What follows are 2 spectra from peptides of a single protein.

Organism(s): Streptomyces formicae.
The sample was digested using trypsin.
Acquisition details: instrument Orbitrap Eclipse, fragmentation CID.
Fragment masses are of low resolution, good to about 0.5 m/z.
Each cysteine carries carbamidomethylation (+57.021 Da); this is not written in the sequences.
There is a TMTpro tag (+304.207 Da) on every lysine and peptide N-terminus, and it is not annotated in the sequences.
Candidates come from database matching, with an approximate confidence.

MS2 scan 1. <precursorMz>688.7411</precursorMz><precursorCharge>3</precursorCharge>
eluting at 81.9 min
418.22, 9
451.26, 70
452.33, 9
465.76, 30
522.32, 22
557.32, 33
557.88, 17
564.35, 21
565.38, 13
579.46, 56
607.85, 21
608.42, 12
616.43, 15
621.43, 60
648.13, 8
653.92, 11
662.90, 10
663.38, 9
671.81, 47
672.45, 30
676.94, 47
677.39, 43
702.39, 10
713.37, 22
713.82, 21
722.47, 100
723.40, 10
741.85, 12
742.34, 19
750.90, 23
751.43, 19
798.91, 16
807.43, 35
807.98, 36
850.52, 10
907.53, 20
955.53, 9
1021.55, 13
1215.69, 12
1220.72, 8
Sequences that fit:
1. LFHIDLNGQTGIK, high
Assigned peaks:
418.22, 9 b1
451.26, 70 y1
452.33, 9 y1 M+1
465.76, 30 b5^2
522.32, 22 b6^2
557.32, 33 n/a
557.88, 17 n/a
564.35, 21 y2
565.38, 13 n/a
579.46, 56 b7^2
607.85, 21 b8^2
608.42, 12 n/a
616.43, 15 y9-18^2
621.43, 60 y3
648.13, 8 n/a
653.92, 11 n/a
662.90, 10 b9-18^2
663.38, 9 n/a
671.81, 47 b9^2
672.45, 30 n/a
676.94, 47 n/a
677.39, 43 n/a
702.39, 10 b3
713.37, 22 b10-18^2
713.82, 21 n/a
722.47, 100 y4
723.40, 10 y4 M+1
741.85, 12 n/a
742.34, 19 n/a
750.90, 23 b11^2 or y11^2
751.43, 19 n/a
798.91, 16 b12-17^2 or b12-18^2
807.43, 35 b12^2
807.98, 36 n/a
850.52, 10 y5
907.53, 20 y6
955.53, 9 n/a
1021.55, 13 y7
1215.69, 12 n/a
1220.72, 8 n/a

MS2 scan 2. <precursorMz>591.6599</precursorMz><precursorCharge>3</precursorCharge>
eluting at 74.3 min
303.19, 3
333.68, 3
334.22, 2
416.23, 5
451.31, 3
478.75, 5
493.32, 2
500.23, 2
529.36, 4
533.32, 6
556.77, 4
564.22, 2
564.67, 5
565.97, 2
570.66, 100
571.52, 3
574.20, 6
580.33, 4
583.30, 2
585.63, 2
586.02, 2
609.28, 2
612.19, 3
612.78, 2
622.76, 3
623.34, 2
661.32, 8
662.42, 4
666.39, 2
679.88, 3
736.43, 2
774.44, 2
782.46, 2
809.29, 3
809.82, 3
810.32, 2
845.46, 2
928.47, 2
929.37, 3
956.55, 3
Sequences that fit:
1. LDQLAM[+15.9949]DHLLGAR, high
Assigned peaks:
303.19, 3 y3
333.68, 3 y6^2
334.22, 2 n/a
416.23, 5 y4
451.31, 3 n/a
478.75, 5 n/a
493.32, 2 n/a
500.23, 2 y9^2
529.36, 4 y5
533.32, 6 b2
556.77, 4 y10^2
564.22, 2 n/a
564.67, 5 n/a
565.97, 2 n/a
570.66, 100 n/a
571.52, 3 n/a
574.20, 6 n/a
580.33, 4 n/a
583.30, 2 n/a
585.63, 2 n/a
586.02, 2 n/a
609.28, 2 n/a
612.19, 3 n/a
612.78, 2 n/a
622.76, 3 b8^2
623.34, 2 n/a
661.32, 8 b3
662.42, 4 b3 M+1
666.39, 2 y6
679.88, 3 n/a
736.43, 2 n/a
774.44, 2 b4
782.46, 2 n/a
809.29, 3 n/a
809.82, 3 n/a
810.32, 2 n/a
845.46, 2 b5
928.47, 2 y8
929.37, 3 n/a
956.55, 3 n/a

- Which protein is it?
  Xylose isomerase (xylA, A0A291Q1V4).

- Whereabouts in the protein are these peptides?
  LFHIDLNGQTGIK (241-253), LDQLAMDHLLGAR (375-387).

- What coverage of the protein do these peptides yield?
  26 of its 388 residues (7%).